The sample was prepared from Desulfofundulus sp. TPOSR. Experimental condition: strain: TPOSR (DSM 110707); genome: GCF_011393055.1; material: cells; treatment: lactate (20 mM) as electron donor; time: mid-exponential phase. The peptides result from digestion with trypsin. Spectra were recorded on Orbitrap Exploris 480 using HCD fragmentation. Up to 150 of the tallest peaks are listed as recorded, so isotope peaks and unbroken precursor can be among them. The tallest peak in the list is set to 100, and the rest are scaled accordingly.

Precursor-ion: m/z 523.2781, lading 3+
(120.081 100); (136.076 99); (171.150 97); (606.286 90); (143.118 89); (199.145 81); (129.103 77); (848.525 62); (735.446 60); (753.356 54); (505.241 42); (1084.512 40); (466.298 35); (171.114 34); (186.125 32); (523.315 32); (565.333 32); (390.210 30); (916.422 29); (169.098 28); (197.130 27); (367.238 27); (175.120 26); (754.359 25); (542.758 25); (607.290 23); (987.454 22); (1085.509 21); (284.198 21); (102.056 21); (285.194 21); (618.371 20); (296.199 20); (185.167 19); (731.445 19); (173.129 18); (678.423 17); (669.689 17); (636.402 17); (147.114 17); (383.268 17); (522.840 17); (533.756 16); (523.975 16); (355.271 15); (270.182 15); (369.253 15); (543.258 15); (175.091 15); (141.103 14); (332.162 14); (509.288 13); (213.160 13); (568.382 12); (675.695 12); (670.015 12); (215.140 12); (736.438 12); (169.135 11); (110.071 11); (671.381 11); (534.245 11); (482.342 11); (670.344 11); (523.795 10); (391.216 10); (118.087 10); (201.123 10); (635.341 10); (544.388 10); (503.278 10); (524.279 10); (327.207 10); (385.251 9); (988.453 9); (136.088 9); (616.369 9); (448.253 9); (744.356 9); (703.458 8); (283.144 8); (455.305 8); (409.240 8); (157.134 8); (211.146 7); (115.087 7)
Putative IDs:
* AVITVPAYFTDSQR	0.99
PTMs: none
Formula: C71H110N18O22
Calculated monoisotopic mass: 1566.8042 Da
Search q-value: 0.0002
Source protein: Chaperone protein DnaK (dnaK, A0A1M6AB49)
Order taken from the database: A1-V2, S12-Q13
Fragment assignments: F immonium 120.081, Y immonium 136.076, y5 606.286, a2 143.118, y6 753.356, y4 505.241, y9 1084.512, b5-H2O 466.298, b2 171.114, y3 390.210, y7 916.422, PA internal 169.098, VP internal 197.130, b4-H2O 367.238, y1 175.120, y6 13C 754.359, y9(2+) 542.758, y5 13C 607.290, y8 987.454, y9 13C 1085.509, b3 284.198, VI-CO internal 185.167, TV-CO internal 173.129, y9-H2O(2+) 533.756, y9(2+) 13C 543.258, PA-CO internal 141.103, PAY internal 332.162, VI internal 213.160, IT internal 215.140, VP-CO internal 169.135, y9-NH3(2+) 534.245, y3 13C 391.216, TV internal 201.123, b4 385.251, y8 13C 988.453